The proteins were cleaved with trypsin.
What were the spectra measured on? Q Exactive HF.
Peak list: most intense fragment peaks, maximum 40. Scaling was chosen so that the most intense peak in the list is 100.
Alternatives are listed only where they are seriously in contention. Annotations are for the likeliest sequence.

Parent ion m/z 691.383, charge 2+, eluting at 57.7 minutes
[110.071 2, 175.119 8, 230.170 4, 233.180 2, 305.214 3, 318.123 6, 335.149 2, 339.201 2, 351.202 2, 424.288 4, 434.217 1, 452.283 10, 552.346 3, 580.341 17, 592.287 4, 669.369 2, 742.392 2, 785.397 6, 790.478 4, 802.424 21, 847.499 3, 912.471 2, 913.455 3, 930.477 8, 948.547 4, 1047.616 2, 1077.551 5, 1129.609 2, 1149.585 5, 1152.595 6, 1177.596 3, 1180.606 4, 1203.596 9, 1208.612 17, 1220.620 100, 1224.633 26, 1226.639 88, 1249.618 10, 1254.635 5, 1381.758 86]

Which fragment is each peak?
1381.758,precursor
802.424,y7
580.341,b2
452.283,b1
930.477,y8
175.119,y1
785.397,y7-NH3
318.123,y2-NH3
790.478,b4
948.547,b6
424.288,a1
592.287,y5
913.455,y8-NH3
305.214,cleaved tag
552.346,a2
847.499,b5
339.201,internal QPL
335.149,y2
912.471,y8-H2O
1047.616,b7
434.217,y3

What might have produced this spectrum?
[TMTpro]-FQPLGTVC[Carbamidomethyl]R [high]

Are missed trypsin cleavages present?
No, none.

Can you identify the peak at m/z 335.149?
At m/z 335.149 the ion is y2, which denotes the last 2 residues (CR), charge 1+.

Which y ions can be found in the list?
y1, y2, y3, y5, y7 and y8.

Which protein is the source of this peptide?
ADAM metallopeptidase domain 22 (Adam22, A0A8I5Y6E8), residues 493 to 501; number of other genes with the same peptide: 2.